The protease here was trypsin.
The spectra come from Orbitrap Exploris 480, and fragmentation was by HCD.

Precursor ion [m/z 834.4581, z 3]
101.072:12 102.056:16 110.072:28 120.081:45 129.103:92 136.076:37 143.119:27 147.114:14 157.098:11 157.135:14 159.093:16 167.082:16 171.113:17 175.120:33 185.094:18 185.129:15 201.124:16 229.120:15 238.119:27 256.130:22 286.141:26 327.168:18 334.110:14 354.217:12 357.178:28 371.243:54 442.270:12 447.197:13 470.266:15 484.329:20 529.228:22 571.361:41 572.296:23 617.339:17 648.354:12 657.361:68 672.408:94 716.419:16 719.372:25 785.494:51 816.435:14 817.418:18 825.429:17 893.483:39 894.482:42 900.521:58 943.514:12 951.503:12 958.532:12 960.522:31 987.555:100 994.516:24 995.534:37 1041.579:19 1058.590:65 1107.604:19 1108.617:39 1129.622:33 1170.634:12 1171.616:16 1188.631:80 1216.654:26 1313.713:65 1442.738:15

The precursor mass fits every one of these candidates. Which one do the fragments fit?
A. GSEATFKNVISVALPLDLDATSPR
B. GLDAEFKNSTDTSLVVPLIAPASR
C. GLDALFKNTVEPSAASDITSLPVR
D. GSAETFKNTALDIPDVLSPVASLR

C, which is GLDALFKNTVEPSAASDITSLPVR.

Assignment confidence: strong
Annotation: imm. E (102.06), imm. F (120.08), a2 (143.12), internal-PS-CO (157.10), internal-AL-CO (157.14), internal-PS-H2O (167.08), b2 (171.11), y1 (175.12), internal-PS (185.09), internal-AL (185.13), internal-TV (201.12), internal-LD (229.12), internal-PSA-H2O (238.12), internal-PSA (256.13), b3 (286.14), internal-PSAA (327.17), y3-NH3 (354.22), b4 (357.18), y3 (371.24), a5 (442.27), b5 (470.27), y4 (484.33), internal-PSAASD (529.23), y5 (571.36), b6 (617.34), y13-H2O²⁺ (648.35), y13²⁺ (657.36), y6 (672.41), y7 (785.49), y8 (900.52), b9 (960.52), y9 (987.56), b10-H2O (1041.58), y10 (1058.59), y21²⁺ (1108.62), y11 (1129.62), b11-H2O (1170.63), b11-NH3 (1171.62), b11 (1188.63), y12 (1216.65), y13 (1313.71), y14 (1442.74)